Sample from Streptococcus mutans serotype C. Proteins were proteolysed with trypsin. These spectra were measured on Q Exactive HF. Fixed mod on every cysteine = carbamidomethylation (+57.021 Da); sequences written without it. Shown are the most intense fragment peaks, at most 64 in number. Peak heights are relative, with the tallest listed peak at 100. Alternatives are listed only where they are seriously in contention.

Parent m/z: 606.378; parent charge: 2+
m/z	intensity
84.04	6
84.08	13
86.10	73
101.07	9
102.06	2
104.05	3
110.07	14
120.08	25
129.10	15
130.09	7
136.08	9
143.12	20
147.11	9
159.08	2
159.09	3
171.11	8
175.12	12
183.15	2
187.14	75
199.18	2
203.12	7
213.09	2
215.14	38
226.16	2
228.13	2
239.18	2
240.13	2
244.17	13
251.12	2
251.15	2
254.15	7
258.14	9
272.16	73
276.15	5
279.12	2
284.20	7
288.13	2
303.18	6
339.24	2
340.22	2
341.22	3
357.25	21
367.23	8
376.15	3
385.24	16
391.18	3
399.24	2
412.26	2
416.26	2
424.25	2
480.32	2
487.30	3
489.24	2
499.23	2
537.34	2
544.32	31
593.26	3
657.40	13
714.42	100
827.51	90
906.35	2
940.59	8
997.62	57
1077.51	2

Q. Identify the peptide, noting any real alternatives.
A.
#1 TLGIIGLGAIGAR (prob. 99%)

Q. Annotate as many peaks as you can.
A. 175.12: y_1, 303.18: y_3, 416.26: y_4, 487.30: y_5, 544.32: y_6, 657.40: y_7, 714.42: y_8, 827.51: y_9, 940.59: y_10, 997.62: y_11, 215.14: b_2, 272.16: b_3, 385.24: b_4, 399.24: y_4-NH3, 254.15: b_3-H2O, 367.23: b_4-H2O, 480.32: b_5-H2O, 537.34: b_6-H2O, 187.14: a_2, 244.17: a_3, 357.25: a_4, 143.12: int. LG-CO, 171.11: int. LG, 284.20: int. LGI, 341.22: int. GIIG, 86.10: imm. L/I

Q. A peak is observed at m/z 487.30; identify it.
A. The signal at m/z 487.30 corresponds to y_5, namely the last 5 residues (AIGAR), charge 1+.